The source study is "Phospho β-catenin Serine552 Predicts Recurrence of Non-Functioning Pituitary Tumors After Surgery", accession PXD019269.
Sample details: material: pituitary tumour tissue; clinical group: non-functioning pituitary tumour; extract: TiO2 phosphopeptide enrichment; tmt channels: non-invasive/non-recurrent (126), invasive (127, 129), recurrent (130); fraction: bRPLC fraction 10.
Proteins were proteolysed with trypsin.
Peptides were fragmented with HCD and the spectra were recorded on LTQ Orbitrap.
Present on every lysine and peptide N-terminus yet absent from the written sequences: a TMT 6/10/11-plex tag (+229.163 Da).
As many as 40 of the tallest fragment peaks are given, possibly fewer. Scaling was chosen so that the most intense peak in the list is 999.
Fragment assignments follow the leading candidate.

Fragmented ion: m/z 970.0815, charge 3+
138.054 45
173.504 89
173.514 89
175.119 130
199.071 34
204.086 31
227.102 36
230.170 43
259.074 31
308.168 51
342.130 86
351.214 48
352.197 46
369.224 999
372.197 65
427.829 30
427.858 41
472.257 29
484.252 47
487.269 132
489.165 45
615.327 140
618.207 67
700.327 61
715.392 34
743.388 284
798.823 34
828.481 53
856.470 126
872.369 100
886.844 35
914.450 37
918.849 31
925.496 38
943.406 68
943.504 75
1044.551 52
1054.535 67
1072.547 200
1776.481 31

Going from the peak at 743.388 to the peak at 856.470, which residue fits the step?
Delta = 113.082; match: leucine or isoleucine (L/I) (residue mass 113.084).

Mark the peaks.
175.119 → y1
227.102 → int EP
230.170 → intact tag
342.130 → int PED
351.214 → y3-H2O
352.197 → y3-NH3
369.224 → y3
484.252 → y4
487.269 → b3
489.165 → int PEDM[+15.9949]
615.327 → b4
618.207 → int PEDM[+15.9949]E
700.327 → y6
715.392 → a5
743.388 → b5
828.481 → a6
856.470 → b6
872.369 → y8
886.844 → y16-CH4SO++
918.849 → y16++
925.496 → b7-H2O
943.406 → y9
943.504 → b7
1044.551 → a8
1054.535 → b8-H2O
1072.547 → b8

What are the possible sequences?
AGEQQLSEPEDM[+15.9949]EM[+15.9949]EAGDTDDPPR [almost certain]

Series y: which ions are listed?
y1, y3, y4, y6, y8, y9 and y16.

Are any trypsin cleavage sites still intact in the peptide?
No site was missed.

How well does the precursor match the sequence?
Calculated m/z 970.0814 implies an error of +0.1 ppm.